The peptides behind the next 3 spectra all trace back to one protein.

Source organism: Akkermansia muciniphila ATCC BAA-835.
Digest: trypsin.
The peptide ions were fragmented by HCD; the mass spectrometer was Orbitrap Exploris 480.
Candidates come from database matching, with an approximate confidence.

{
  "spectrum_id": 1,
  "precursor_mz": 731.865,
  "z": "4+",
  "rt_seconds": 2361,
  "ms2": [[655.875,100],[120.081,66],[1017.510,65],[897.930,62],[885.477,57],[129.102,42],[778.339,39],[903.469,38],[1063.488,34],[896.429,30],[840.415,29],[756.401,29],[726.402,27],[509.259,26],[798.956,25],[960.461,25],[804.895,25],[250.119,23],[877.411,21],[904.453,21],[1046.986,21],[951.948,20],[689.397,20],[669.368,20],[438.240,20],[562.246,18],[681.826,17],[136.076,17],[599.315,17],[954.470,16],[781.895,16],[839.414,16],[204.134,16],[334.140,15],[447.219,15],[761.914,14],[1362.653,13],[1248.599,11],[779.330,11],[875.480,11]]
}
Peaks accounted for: 204.134 y2 +GK | 447.219 y4 +NE | 562.246 y5 +D | 778.339 y7 +CI | 877.411 y8 +V | 1063.488 y9 +W | 1248.599 y11 +GK | 1362.653 y12 +N | 681.826 y12++ | 804.895 y14++ +FV | 840.415 y15++ +A | 897.930 y16++ +D | 954.470 y17++ +I | 669.368 b6 | 756.401 b7 +S | 903.469 b8 +F | 1017.510 b9 +N | 509.259 b9++ | 781.895 b14++ | 129.102 y1-H2O | 334.140 int(DAF) | 120.081 immonium F
Peptide candidates:
1) LGQRVDSFNIDAFVNGKWVCIDNEGK (very high, 99%)

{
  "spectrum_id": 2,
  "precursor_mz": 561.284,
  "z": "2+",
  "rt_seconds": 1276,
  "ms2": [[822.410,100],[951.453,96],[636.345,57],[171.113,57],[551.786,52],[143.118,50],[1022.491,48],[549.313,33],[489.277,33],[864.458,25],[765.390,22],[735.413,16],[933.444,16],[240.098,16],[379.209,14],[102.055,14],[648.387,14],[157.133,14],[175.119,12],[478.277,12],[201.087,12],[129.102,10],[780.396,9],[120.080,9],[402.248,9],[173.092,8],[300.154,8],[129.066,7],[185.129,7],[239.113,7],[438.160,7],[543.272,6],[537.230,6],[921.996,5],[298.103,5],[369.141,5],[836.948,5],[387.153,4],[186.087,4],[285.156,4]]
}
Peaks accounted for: 175.119 y1 +R | 402.248 y3 +NL | 489.277 y4 +S | 636.345 y5 +F | 765.390 y6 +E | 822.410 y7 +G | 951.453 y8 +E | 1022.491 y9 +A | 171.113 b2 +VA | 300.154 b3 +E | 933.444 y8-H2O | 143.118 a2 | 173.092 int(AE-CO) | 201.087 int(AE) | 387.153 int(AEGE) | 102.055 immonium E | 120.080 immonium F
Peptide candidates:
1) VAEGEFSNLR (very high, 99%)
Another precursor seems to contribute: QQESVAVFGR, charge 2, m/z 560.79; its peaks: 379.209 y3 | 478.277 y4 | 549.313 y5 | 648.387 y6 | 735.413 y7 | 864.458 y8

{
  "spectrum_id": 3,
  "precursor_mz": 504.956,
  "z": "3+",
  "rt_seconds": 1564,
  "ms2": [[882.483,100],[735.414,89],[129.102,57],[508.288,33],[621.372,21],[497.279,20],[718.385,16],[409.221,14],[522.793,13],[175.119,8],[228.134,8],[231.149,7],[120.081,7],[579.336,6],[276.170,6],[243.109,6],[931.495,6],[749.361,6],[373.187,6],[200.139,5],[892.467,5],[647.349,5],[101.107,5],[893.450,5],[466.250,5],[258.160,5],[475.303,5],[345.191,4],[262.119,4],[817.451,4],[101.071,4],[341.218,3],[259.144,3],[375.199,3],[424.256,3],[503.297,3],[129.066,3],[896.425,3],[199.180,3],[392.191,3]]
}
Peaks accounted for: 175.119 y1 +R | 647.349 y6 | 718.385 y7 +A | 817.451 y8 +V | 931.495 y9 +N | 466.250 y9++ | 522.793 y10++ +L | 579.336 y11++ +I | 424.256 y12+++ +L | 129.066 b2 +GA | 243.109 b3 +N | 101.071 a2 | 101.107 immonium K
Peptide candidates:
1) GANLILNVAADKTGR (very high, 99%)
Another precursor seems to contribute: KFNIVSFR, charge 2, m/z 505.79; its peaks: 276.170 b2 | 409.221 y3 | 503.297 b4 | 508.288 y4 | 621.372 y5 | 735.414 y6 | 882.483 y7

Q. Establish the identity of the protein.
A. alpha-L-fucosidase (Amuc_0392, B2UNB9).

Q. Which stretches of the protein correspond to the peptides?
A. GANLILNVAADKTGR (330-344), LGQRVDSFNIDAFVNGKWVCIDNEGK (432-457), VAEGEFSNLR (653-662).

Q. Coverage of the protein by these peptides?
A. 7%, that is 51 of 709 residues.